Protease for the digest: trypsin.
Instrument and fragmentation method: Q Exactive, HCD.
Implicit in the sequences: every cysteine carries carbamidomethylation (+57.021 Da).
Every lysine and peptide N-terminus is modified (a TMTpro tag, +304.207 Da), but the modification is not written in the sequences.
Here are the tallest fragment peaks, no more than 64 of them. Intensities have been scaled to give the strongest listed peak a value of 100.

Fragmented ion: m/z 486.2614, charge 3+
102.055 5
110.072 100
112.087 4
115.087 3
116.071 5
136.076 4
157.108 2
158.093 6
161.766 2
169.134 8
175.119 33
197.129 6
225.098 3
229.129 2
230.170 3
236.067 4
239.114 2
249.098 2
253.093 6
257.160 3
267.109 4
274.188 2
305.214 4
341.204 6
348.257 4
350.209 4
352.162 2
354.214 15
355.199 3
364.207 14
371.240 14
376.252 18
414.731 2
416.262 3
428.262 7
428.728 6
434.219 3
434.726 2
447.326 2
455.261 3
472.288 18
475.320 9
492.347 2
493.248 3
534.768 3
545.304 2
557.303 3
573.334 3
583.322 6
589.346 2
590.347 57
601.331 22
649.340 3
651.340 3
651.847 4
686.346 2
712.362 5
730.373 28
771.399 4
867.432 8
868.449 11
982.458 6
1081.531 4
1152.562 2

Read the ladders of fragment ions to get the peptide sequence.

Taking the precursor at m/z 486.2614 with its charge of 3+, we get a neutral mass of 1455.762 Da.

y series read C-terminus first; origin at water plus a proton (19.018):
y1 175.119: +156.101 = R
y2 274.188: +99.069 = V
y3 371.240: +97.052 = P
y4 472.288: +101.048 = T
y5 601.331: +129.043 = E
y6 730.373: +129.042 = E
y7 867.432: +137.059 = H
y8 982.458: +115.026 = D
y9 1081.531: +99.073 = V
Taking the last y ion from MH+ leaves 375.24 = A with the terminal +304.21

b ions in order from the N-terminus, measured from a proton (1.007):
b1 376.252: +375.245 = A with the terminal +304.21
b2 475.320: +99.068 = V
b3 590.347: +115.027 = D

Sequence matched: AVDHEETPVR (theoretical mass 1455.764 Da).

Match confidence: secure, 99%
Assignments:
102.055: Imm-E
110.072: Imm-H
112.087: Imm-R-NH3
157.108: y1-H2O
158.093: y1-NH3
169.134: internal PV-CO
175.119: y1
197.129: internal PV
225.098: internal DH-CO
239.114: internal HE-CO
249.098: internal HE-H2O
253.093: internal DH
257.160: y2-NH3
267.109: internal HE
274.188: y2
305.214: whole tag
348.257: a1
352.162: internal VDH
354.214: y3-NH3
355.199: b4-H2O++
364.207: b4++
371.240: y3
376.252: b1
428.728: b5++
434.219: y7++
447.326: a2
455.261: y4-NH3
472.288: y4
475.320: b2
493.248: b6++
534.768: b7-H2O++
583.322: y5-H2O
590.347: b3
601.331: y5
712.362: y6-H2O
730.373: y6
867.432: y7
982.458: y8
1081.531: y9